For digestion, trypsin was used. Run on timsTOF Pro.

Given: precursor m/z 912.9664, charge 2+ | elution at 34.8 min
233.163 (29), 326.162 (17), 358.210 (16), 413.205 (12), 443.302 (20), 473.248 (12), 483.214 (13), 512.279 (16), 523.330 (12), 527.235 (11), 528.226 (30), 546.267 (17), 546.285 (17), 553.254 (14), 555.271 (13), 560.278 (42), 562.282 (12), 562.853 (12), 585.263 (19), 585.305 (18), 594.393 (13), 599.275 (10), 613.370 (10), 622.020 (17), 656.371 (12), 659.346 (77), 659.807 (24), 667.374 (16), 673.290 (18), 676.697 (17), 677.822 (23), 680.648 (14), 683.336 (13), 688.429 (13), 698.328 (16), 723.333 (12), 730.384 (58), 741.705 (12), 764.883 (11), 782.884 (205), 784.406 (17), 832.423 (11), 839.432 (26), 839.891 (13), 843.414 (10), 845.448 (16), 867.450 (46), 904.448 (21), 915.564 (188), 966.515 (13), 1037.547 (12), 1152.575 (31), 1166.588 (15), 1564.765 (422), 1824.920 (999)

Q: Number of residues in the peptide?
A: Peptide length = 18 residues.

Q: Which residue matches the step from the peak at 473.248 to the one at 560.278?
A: Gap 87.030: serine (S), residue mass 87.032.

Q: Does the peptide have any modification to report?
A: The answer is no.

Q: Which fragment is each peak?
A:
  233.16 a2+
  358.21 b3+
  413.21 internal PLSD
  473.25 y5+
  528.23 internal PLSDD
  560.28 y6+
  659.35 y7+
  677.82 y14++
  730.38 y8+
  782.88 y16++
  839.43 y17++
  867.45 y9+
  904.45 p-NH3++
  966.52 y10+
  1037.55 y11+
  1152.58 y12+
  1166.59 b11+
  1564.77 y16+
  1824.92 p+

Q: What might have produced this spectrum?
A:
1. FLPLSDDAVHAVSGPSGR - almost certain, 99%

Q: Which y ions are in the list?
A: y5, y6, y7, y8, y9, y10, y11, y12, y14, y16 and y17.

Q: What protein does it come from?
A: PhoH-like protein (phoH, A0A0H3C556), residues 7 to 24.

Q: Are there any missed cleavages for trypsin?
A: None.